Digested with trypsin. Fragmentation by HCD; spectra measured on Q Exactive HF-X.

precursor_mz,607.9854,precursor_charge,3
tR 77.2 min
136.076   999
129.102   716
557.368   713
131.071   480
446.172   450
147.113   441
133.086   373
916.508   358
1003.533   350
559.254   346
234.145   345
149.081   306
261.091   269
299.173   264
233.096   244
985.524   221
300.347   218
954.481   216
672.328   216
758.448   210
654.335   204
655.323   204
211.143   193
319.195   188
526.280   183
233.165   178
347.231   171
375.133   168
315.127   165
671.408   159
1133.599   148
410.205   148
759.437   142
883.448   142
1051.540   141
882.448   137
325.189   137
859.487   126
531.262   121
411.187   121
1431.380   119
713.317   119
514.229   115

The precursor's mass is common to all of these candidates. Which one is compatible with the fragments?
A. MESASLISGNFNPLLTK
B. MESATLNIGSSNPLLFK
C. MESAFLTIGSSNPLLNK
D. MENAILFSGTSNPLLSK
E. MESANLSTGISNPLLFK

D, sequence MENAILFSGTSNPLLSK.

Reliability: firm
Peak annotations: 147.11 y1+ | 234.15 y2+ | 347.23 y3+ | 557.37 y5+ | 671.41 y6+ | 758.45 y7+ | 859.49 y8+ | 916.51 y9+ | 1003.53 y10+ | 261.09 b2+ | 375.13 b3+ | 446.17 b4+ | 559.25 b5+ | 672.33 b6+ | 129.10 y1-H2O+ | 985.52 y10-H2O+ | 1133.60 y11-NH3+ | 654.34 b6-H2O+ | 233.10 a2+ | 531.26 a5+ | 211.14 PL internal | 299.17 NAI internal | 325.19 NPL internal